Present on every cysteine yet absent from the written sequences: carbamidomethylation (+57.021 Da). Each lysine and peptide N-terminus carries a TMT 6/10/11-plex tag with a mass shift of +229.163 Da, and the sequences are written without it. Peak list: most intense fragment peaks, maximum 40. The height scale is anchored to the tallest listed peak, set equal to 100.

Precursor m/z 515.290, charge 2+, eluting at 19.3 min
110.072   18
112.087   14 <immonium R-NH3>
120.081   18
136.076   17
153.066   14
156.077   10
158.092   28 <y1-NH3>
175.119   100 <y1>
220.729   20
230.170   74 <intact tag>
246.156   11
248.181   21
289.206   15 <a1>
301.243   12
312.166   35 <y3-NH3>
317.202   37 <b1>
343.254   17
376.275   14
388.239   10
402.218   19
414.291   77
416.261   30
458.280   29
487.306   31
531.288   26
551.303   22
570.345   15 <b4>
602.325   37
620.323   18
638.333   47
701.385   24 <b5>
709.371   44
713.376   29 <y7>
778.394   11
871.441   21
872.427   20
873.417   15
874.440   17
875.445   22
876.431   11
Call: SPVGMPGR
Probability correct: 98%
Alternative assignments: -
Formula: C41[13C]4H77N12[15N]O12S; Matched intensity: 35%; Bond coverage: 4 of 7; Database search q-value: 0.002; Neutral mass: 1028.565 Da
Likely co-fragmented peptide: ASYSASM[Oxidation]ADAVAR, charge 3, m/z 515.59; its peaks: y2 246.16, b2 388.24, y4 416.26, y5 531.29, b3 551.30, y6 602.33, b4 638.33, b5 709.37

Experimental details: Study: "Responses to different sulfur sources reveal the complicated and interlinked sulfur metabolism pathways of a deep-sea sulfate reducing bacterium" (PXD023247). Sample: Oceanidesulfovibrio marinus. Conditions of this sample: run type: fraction series; strain: CS1; material: cells. The peptides come from proteins digested with trypsin. Instrument: Q Exactive Plus; fragmentation: HCD.